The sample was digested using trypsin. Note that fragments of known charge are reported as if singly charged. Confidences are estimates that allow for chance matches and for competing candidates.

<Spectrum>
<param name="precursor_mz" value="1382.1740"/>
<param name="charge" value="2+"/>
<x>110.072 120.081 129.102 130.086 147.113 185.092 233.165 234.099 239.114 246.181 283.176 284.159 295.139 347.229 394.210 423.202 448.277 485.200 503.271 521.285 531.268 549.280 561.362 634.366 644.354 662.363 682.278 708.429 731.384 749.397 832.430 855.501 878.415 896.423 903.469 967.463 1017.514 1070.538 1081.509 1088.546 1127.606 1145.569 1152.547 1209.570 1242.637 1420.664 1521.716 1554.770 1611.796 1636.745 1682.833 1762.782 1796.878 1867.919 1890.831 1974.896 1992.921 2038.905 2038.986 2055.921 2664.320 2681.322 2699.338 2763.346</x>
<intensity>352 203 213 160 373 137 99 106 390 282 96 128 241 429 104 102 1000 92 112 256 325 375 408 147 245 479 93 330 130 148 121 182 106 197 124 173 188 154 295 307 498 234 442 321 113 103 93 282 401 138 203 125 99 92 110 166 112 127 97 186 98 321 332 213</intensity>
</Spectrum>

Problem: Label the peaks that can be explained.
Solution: 147.113 = y1; 246.181 = y2; 347.229 = y3; 448.277 = y4; 561.362 = y5; 708.429 = y6; 855.501 = y7; 1127.606 = y10; 1242.637 = y11; 1554.770 = y14; 1611.796 = y15; 1682.833 = y16; 1796.878 = y17; 1867.919 = y18; 239.114 = b2; 549.280 = b6; 662.363 = b7; 749.397 = b8; 896.423 = b9; 967.463 = b10; 1081.509 = b11; 1152.547 = b12; 1209.570 = b13; 1420.664 = b15; 1521.716 = b16; 1636.745 = b17; 2055.921 = b21; 129.102 = y1-18; 130.086 = y1-17; 531.268 = b6-18; 644.354 = b7-18; 731.384 = b8-18; 832.430 = b9-64; 878.415 = b9-18; 903.469 = b10-64; 1017.514 = b11-64; 1088.546 = b12-64; 1145.569 = b13-64; 1762.782 = b19-18; 1890.831 = b20-18; 2038.905 = b21-17; 521.285 = a6; 634.366 = a7; 2763.346 = precursor; 423.202 = internal-QFF; 485.200 = internal-PNTN(+0.98)G; 110.072 = imm. H; 120.081 = imm. F

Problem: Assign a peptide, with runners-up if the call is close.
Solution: HTGPGVLSM(+15.99)ANAGPNTN(+0.98)GSQFFITTVK
Probability: 0.99

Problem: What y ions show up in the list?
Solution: y1, y2, y3, y4, y5, y6, y7, y10, y11, y14, y15, y16, y17 and y18.

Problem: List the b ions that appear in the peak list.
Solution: b2, b6, b7, b8, b9, b10, b11, b12, b13, b15, b16, b17 and b21.

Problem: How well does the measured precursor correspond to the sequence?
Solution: The deviation from the calculated m/z of 1382.1740 is 0.0 ppm.

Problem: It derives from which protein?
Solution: Peptidyl-prolyl cis-trans isomerase (LOC118268330, A0A2H1V328, Spodoptera frugiperda), residues 92 to 118; the same sequence is also encoded elsewhere (other genes: 1).